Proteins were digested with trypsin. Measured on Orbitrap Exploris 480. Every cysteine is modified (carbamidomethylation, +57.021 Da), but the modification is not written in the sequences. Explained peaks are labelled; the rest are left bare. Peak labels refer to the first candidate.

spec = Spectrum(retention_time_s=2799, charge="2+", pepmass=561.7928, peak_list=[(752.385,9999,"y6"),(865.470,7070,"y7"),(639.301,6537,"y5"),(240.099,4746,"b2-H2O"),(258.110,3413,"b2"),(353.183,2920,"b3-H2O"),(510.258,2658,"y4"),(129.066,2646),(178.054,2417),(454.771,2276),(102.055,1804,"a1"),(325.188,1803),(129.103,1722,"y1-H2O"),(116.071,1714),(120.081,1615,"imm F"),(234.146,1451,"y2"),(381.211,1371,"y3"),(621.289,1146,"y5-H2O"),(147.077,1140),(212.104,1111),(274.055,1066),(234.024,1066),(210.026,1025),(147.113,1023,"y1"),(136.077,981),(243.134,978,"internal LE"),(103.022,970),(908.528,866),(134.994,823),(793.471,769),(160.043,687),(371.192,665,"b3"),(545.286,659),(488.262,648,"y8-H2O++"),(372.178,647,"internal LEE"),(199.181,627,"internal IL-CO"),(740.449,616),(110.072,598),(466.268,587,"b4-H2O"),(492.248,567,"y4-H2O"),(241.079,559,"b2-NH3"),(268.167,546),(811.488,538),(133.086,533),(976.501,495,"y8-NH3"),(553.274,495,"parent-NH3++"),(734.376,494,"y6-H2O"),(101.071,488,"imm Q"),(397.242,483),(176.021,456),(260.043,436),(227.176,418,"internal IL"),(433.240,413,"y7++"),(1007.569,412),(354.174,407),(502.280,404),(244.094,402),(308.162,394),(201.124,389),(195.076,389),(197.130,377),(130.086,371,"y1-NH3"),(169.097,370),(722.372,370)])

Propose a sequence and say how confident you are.
* EQILEEFSK: confident, 99%

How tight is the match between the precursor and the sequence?
The m/z calculates to 561.7875, so the error is +9.4 ppm.